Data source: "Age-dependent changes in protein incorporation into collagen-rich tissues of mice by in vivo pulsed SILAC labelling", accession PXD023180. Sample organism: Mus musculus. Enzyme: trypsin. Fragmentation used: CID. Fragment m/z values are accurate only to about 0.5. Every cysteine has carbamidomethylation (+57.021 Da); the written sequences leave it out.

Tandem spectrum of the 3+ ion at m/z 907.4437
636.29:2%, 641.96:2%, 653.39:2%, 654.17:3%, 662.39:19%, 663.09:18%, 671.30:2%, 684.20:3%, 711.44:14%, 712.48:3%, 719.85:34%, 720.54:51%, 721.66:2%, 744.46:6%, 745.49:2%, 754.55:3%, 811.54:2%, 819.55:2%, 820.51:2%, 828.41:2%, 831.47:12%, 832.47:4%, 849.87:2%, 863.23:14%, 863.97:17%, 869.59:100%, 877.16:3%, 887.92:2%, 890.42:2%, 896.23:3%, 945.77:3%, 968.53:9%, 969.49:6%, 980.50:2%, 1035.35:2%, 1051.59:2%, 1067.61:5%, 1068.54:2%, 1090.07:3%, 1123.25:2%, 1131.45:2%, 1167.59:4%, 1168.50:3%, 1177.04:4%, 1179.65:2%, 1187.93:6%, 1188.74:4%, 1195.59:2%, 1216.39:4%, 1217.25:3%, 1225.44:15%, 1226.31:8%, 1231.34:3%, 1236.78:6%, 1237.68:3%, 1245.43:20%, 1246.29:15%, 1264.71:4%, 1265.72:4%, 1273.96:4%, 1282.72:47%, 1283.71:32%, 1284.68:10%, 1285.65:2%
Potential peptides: {"DRPRQPSPSQSSDSQVHSGVQVEGR": "99%"}
Elemental formula: C109H178N40O42; Precursor mass error: +2.6 ppm; Matched intensity: 56%; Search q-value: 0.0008; Precursor neutral mass: 2719.309 Da; Residues whose order the peaks leave open: P3-Q5, P6-S12, S14-Q15, G19-E23, G24-R25
Peak assignments: y7 744.46; y8 831.47; y9 968.53; y10 1067.61; y12 1282.72; y12^2 641.96; y23^2 1225.44; y24^3 869.59; b5 653.39; b12^2 662.39; b13^2 719.85; b16^2 877.16; b23^2 1245.43; y7+i 745.49; y8+i 832.47; y9+i 969.49; y10+i 1068.54; y12+i 1283.71